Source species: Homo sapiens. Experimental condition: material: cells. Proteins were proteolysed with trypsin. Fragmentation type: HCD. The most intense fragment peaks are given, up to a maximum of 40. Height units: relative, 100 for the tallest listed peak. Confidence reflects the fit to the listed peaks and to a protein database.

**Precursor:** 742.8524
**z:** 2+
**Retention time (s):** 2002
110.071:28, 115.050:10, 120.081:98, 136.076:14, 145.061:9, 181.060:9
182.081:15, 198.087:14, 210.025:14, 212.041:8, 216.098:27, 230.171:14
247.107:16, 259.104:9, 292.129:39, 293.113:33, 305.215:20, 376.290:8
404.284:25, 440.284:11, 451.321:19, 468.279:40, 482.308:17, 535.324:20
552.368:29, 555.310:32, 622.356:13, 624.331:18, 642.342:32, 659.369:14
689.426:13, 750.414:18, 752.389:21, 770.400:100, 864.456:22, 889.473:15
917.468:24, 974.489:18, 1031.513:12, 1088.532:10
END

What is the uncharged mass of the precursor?
In daltons, 1483.690, from (m/z − 1.00728) × 2.

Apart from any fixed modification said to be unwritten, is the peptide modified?
Yes. To report: a TMTpro tag on the N-terminus.

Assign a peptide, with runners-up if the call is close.
(+304.21)-YSSQFGGGSQY
Confidence in the match: very strong

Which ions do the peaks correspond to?
int(GG) at 115.050, immonium F at 120.081, immonium Y at 136.076, int(GS) at 145.061, y1 at 182.081, int(SQ-18) at 198.087, int(SQ) at 216.098, int(GGGS) at 259.104, y2-18 at 292.129, y2-17 at 293.113, whole tag at 305.215, a1 at 440.284, b1 at 468.279, b2 at 555.310, b3-18 at 624.331, b3 at 642.342, b4-18 at 752.389, b4 at 770.400, a5 at 889.473, b5 at 917.468, b6 at 974.489, b7 at 1031.513, b8 at 1088.532

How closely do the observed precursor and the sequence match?
Error in ppm: -0.1 (calculated m/z 742.8525).

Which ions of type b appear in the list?
b1, b2, b3, b4, b5, b6, b7 and b8.

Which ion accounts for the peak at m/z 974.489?
m/z 974.489 is assigned as b6, that is, the first 6 residues (YSSQFG), charge 1+.

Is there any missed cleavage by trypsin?
Missed cleavages: none.